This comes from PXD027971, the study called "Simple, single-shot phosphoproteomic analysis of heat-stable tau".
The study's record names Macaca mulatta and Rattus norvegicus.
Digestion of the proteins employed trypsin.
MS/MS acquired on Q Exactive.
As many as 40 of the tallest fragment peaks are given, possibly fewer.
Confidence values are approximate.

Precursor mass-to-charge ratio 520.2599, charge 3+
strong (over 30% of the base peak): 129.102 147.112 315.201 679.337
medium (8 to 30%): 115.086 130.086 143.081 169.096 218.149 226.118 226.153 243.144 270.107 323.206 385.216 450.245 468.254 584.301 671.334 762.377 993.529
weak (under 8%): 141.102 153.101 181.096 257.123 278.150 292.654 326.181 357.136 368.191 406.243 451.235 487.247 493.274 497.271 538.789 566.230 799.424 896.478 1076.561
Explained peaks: 147.112: y1 | 218.149: y2 | 315.201: y3 | 487.247: y5 | 584.301: y6 | 292.654: y6(2+) | 671.334: y7 | 799.424: y8 | 896.478: y9 | 993.529: y10 | 497.271: y10(2+) | 143.081: b2 | 257.123: b3 | 385.216: b4 | 566.230: b5 | 129.102: y1-H2O | 130.086: y1-NH3 | 1076.561: y11-H3PO4 | 538.789: y11-H3PO4(2+) | 368.191: b4-NH3 | 468.254: b5-H3PO4 | 115.086: a2 | 141.102: int. PA-CO | 169.096: int. PA | 226.153: int. PK | 243.144: int. NK | 270.107: int. PGD | 323.206: int. PPK | 357.136: int. SPGD
Assignment: AANKT[Phospho]PPKSPGDPAK - 0.99
Modified residues: phosphorylation on T5; Formula: C64H108N19O24P; Calculated mass: 1557.7552 Da; Intensity explained: 81%; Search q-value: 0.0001; Species: Rattus norvegicus